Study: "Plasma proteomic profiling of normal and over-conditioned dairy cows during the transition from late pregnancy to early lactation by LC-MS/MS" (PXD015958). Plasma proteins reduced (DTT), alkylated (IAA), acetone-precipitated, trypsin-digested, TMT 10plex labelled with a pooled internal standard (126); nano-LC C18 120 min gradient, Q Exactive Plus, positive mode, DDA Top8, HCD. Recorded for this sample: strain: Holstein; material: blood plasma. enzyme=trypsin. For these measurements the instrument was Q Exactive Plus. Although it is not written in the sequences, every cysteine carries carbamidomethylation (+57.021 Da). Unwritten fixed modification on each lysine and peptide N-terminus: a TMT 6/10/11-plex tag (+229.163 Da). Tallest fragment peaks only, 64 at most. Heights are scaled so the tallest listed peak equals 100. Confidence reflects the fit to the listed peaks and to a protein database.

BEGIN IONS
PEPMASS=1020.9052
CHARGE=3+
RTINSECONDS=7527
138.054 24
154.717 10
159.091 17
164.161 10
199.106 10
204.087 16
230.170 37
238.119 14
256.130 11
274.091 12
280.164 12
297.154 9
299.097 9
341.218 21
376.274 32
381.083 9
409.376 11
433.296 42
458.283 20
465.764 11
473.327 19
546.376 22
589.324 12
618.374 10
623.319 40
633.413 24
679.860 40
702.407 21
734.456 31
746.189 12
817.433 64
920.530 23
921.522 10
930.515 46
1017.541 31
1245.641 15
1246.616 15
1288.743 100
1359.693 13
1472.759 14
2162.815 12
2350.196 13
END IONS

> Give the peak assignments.
376.274 → y1 +K
433.296 → y2 +G
546.376 → y3 +L
633.413 → y4 +S
734.456 → y5 +T
920.530 → y6 +W
1288.743 → y10
458.283 → b2 +LD
589.324 → b3 +M
702.407 → b4 +L
817.433 → b5 +D
930.515 → b6 +L
1017.541 → b7 +S
1245.641 → b9 +NN
199.106 → int PT
238.119 → int PTG-H2O
256.130 → int PTG
341.218 → int NLL
159.091 → W immonium
230.170 → whole tag

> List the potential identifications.
LDMLDLSNNLLTTVPTGLWTSLGK, 0.99

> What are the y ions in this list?
y1, y2, y3, y4, y5, y6 and y10.

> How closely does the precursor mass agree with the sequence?
By calculation the m/z is 1020.9067, which means an error of -1.5 ppm.

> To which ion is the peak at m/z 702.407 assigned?
It is b4 at m/z 702.407: the first 4 residues (LDML), charge 1+.

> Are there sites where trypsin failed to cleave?
Missed cleavages: none.